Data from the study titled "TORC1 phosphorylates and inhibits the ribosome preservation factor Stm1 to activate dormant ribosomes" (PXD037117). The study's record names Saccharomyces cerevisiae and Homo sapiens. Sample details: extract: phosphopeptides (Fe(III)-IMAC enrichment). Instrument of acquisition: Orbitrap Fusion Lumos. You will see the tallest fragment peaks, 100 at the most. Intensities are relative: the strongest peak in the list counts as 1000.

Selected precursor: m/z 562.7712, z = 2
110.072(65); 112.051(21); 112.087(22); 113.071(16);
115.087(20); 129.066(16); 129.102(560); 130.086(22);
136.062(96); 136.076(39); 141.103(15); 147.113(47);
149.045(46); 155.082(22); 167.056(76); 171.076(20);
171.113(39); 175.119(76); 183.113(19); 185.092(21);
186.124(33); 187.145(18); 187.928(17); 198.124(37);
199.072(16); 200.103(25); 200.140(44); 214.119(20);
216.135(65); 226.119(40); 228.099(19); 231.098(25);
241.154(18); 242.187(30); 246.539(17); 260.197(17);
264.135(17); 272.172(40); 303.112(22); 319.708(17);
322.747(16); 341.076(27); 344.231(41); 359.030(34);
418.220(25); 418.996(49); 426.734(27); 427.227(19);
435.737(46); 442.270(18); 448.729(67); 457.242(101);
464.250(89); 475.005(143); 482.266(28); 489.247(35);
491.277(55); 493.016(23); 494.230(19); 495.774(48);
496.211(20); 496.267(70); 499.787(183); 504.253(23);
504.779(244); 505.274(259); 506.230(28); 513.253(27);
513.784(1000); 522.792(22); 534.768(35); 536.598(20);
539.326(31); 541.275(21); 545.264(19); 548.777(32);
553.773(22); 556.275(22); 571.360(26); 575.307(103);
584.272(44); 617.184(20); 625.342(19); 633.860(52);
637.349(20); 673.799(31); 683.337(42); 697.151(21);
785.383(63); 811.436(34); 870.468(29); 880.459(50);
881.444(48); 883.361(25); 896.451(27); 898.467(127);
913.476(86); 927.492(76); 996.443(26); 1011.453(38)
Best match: no reliable match
Neutral mass: 1123.528 Da